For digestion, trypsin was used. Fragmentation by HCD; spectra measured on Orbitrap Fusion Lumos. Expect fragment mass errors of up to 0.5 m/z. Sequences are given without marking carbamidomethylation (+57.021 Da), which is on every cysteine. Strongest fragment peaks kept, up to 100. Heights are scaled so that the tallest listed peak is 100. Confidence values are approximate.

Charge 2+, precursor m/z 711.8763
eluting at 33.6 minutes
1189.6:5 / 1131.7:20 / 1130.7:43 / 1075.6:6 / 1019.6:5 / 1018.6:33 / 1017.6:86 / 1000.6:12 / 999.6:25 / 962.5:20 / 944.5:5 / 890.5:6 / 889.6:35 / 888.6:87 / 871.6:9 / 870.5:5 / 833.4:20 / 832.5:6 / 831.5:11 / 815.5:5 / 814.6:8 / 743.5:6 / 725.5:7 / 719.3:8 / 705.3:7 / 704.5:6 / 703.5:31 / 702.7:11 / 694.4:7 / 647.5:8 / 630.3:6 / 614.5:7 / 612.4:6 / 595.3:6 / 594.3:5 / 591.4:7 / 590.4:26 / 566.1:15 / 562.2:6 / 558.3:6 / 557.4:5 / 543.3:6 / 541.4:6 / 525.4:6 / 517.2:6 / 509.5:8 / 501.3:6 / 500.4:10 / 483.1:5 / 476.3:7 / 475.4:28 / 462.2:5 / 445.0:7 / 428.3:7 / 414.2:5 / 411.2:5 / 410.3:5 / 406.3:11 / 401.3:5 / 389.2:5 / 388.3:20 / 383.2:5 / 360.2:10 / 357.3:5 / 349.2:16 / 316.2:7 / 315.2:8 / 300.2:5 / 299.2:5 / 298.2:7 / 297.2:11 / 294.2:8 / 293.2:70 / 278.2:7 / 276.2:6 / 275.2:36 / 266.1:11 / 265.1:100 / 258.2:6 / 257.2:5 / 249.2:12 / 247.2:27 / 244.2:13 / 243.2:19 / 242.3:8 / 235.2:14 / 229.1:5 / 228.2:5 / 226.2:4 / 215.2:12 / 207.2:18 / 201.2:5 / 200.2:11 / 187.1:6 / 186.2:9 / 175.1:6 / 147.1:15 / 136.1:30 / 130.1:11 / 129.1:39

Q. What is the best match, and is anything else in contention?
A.
- EYIEGQLDSLKK (firm)

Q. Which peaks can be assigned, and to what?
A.
m/z 265.1: a2
m/z 888.6: y8
m/z 1017.6: y9
m/z 293.2: b2
m/z 1130.7: y10
m/z 129.1: y1-H2O
m/z 275.2: y2
m/z 889.6: y8 isotope
m/z 1018.6: y9 isotope
m/z 703.5: y6
m/z 136.1: immonium Y
m/z 475.4: y4
m/z 590.4: y5
m/z 999.6: y9-H2O
m/z 388.3: b3-H2O or y3
m/z 1131.7: y10 isotope
m/z 833.4: b7
m/z 147.1: y1
m/z 566.1: y10²⁺
m/z 406.3: b3
m/z 702.7: precursor-H2O²⁺
m/z 831.5: y7
m/z 500.4: y9-H2O²⁺
m/z 871.6: y8-NH3
m/z 509.5: y9²⁺
m/z 647.5: y11²⁺
m/z 814.6: y7-NH3
m/z 591.4: y5 isotope
m/z 476.3: y4 isotope
m/z 258.2: y2-NH3
m/z 832.5: y7 isotope
m/z 704.5: y6 isotope
m/z 517.2: b4-H2O
m/z 870.5: y8-H2O
m/z 257.2: y2-H2O

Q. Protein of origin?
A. Uncharacterized protein (A0A913WWE5), residues 1382 to 1393.

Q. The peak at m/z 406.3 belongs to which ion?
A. m/z 406.3 is b3: the first 3 residues (EYI), charge 1+.